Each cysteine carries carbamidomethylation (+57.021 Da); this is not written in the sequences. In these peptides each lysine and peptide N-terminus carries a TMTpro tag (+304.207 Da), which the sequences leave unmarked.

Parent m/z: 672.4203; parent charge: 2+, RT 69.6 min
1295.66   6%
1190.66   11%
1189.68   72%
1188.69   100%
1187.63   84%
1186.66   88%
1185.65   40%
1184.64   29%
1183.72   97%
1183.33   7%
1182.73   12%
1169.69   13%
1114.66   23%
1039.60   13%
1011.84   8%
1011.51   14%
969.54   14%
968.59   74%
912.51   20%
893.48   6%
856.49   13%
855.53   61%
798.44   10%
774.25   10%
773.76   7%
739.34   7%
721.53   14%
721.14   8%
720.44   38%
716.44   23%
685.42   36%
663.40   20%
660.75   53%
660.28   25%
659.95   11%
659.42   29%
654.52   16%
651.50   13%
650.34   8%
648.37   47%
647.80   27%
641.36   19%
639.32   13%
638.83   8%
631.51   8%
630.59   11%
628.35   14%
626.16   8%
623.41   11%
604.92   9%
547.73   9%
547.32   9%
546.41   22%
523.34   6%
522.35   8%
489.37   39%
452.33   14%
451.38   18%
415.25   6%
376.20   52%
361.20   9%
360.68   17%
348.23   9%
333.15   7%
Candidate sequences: {"ALGIGPVVGTR": "very high"}
Mods: only the fixed ones
Elemental formula: C54[13C]7H107N15[15N]2O16
Precursor mass error: +0.2 ppm
Matched intensity: 33%
Cleavages seen: 8 of 10
Source protein: Tricorn protease homolog (KY5_2665c, A0A291Q885)
Residues: 978-988
Species: Streptomyces formicae
Neutral mass: 1342.826 Da
Order not fixed by the main ion series: P6-V7, G9-T10
Peak assignments:
| m/z | ion |
|---|---|
| 333.15 | y3 |
| 348.23 | a1 |
| 376.20 | b1 |
| 415.25 | y4-17 |
| 489.37 | b2 |
| 546.41 | b3 |
| 547.32 | b3 13C |
| 628.35 | y6 |
| 641.36 | b4-18 |
| 659.42 | b4 |
| 663.40 | precursor-18^2 |
| 685.42 | y7 |
| 716.44 | b5 |
| 798.44 | y8 |
| 855.53 | y9 |
| 856.49 | y9 13C |
| 912.51 | b7 |
| 968.59 | y10 |
| 969.54 | y10 13C |
| 1011.51 | b8 |
| 1169.69 | b10 |

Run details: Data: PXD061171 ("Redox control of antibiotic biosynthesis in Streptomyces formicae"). Organism: Streptomyces formicae. Protease for the digest: trypsin. Spectra were recorded on Orbitrap Eclipse using CID fragmentation. MS2 resolution: low (0.5 m/z tolerance).